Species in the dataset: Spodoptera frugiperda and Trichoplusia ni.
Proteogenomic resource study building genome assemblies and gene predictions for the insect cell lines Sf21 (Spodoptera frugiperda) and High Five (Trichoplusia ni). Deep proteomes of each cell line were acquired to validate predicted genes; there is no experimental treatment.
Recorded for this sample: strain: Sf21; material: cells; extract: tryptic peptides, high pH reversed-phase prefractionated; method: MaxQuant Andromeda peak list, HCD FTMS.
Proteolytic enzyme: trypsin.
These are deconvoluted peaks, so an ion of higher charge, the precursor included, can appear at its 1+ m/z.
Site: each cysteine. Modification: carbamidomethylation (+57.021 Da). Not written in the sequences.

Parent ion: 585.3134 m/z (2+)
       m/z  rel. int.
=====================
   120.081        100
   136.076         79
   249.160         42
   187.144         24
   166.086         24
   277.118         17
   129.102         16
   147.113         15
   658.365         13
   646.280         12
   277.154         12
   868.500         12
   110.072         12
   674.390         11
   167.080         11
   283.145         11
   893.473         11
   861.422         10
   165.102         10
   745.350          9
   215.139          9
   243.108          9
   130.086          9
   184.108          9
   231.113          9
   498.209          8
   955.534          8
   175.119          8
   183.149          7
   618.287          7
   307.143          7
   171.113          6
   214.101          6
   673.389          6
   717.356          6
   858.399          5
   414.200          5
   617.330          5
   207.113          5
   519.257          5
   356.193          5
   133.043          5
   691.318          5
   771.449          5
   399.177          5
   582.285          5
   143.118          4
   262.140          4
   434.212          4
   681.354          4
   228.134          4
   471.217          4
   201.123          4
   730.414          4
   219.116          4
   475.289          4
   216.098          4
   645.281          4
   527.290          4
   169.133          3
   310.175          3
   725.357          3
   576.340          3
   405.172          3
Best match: YIYINQIDK
How sure: secure
Calculated monoisotopic mass: 1168.6128 Da
Precursor mass error: -0.5 ppm
Intensity explained: 31%
Observed mass: 1168.612 Da
Peak identities:
147.11  y1
262.14  y2
617.33  y5
730.41  y6
893.47  y7
277.15  b2
129.10  y1-H2O
130.09  y1-NH3
249.16  a2
356.19  internal INQ
471.22  internal NQID
519.26  internal YINQ
136.08  immonium Y